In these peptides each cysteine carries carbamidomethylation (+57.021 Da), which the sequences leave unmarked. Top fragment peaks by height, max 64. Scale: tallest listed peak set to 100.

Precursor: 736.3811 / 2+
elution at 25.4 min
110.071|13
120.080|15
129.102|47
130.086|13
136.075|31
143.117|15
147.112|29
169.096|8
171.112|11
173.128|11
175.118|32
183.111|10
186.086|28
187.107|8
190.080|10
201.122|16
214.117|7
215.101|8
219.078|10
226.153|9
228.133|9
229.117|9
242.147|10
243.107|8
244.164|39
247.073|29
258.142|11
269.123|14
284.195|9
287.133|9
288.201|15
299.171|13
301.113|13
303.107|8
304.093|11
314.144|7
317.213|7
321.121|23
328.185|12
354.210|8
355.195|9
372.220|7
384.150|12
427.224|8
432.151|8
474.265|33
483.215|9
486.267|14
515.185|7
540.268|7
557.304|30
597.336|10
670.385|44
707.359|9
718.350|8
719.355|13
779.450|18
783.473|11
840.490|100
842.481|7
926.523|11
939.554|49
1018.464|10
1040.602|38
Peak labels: y1-H2O 129.102, y1-NH3 130.086, int GI-CO 143.117, y1 147.112, int GI 171.112, int TV-CO 173.128, int TV-H2O 183.111, int GQ 186.086, int TV 201.122, a2 219.078, y2-H2O 226.153, int NQ 243.107, y2 244.164, b2 247.073, int TVG 258.142, int GQT-H2O 269.123, int GII 284.195, int GQT 287.133, int IAN 299.171, int DGQ 301.113, b3 304.093, int ANQ 314.144, y3-H2O 354.210, y3-NH3 355.195, y3 372.220, b4 432.151, y4 486.267, b5-H2O 515.185, y5-NH3 540.268, y5 557.304, y6 670.385, y7 783.473, y8 840.490, y9 939.554, y10 1040.602
Putative IDs:
#1 MDGQTVGIIANQPK [0.99]
Modifications: none
Theoretical neutral mass: 1470.7501 Da
Precursor error: -1.6 ppm
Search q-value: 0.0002

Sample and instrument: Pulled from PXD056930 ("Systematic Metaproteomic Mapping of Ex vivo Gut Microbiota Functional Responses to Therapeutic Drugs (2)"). Ex vivo fecal microbiota cultured with drugs; proteins trypsin-digested; label-free nanoLC-MS/MS on C18 tip column, 1 h gradient, Orbitrap Exploris 480, DDA top-15 HCD. The sample: organism: human gut metagenome; material: feces (ex vivo cultured gut microbiota). The digestion used trypsin. Recorded with HCD fragmentation (instrument: Orbitrap Exploris 480).